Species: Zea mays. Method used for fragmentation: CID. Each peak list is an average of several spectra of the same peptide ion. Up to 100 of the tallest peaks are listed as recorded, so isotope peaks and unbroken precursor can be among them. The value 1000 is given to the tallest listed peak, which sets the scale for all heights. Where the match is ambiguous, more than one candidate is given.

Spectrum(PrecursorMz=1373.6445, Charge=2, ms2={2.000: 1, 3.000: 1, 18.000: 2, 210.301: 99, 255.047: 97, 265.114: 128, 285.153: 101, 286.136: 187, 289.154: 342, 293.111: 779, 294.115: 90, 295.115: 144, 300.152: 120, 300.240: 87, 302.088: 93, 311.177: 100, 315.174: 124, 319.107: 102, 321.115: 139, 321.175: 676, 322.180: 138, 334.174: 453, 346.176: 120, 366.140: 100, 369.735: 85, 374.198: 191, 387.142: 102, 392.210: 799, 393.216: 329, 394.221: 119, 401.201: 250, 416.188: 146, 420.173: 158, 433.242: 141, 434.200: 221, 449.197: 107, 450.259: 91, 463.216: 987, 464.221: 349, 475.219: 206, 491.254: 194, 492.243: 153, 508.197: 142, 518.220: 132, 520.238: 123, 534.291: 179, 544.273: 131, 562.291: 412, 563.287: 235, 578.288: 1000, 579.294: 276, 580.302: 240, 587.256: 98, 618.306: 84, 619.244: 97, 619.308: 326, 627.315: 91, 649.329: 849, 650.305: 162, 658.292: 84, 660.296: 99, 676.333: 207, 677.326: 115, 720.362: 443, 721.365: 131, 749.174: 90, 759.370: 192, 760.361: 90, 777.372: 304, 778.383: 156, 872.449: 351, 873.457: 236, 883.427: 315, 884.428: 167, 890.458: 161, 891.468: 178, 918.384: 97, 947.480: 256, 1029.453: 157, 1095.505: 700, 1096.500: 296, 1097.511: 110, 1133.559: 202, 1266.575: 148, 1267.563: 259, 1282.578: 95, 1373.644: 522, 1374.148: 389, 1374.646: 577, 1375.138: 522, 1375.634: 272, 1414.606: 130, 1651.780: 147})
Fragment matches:
ion	m/z
y3	321.175
y4	392.210
y5	578.288
y6	649.329
y7	720.362
y8	883.427
y10	1095.505
y12	1266.575
b3	334.174
b4	463.216
b5	562.291
b6	619.308
b7	676.333
b8	777.372
b9	890.458
b10	947.480
b11	1133.559
b16	1651.780
y4-H2O	374.198
b5-H2O	544.273
b8-H2O	759.370
b9-H2O	872.449
a5	534.291
parent++	1373.644
internal-YE-CO	265.114
internal-EVG	286.136
internal-YE	293.111
internal-M(+15.99)GN	319.107
internal-AWAS	416.188
internal-YEVG	449.197
internal-VYEV	491.254
internal-PDYAA	518.220
internal-YE iso1	294.115
y3 iso1	322.180
y4 iso1	393.216
y4 iso2	394.221
b4 iso1	464.221
b5 iso1	563.287
y5 iso1	579.294
b7 iso1	677.326
y7 iso1	721.365
b8-H2O iso1	760.361
b8 iso1	778.383
b9-H2O iso1	873.457
y8 iso1	884.428
b9 iso1	891.468
y10 iso1	1096.500
y10 iso2	1097.511
parent++ iso1	1374.148
parent++ iso2	1374.646
parent++ iso3	1375.138
Peptide: AVYEVGGTIGWTVM(+15.99)GNPDYAAWASSK
Confidence: confident, 98%
Intensity explained: 75% | Residues whose order the peaks leave open: A1-Y3, T12-M14, G15-N16, P17-D18, S24-K26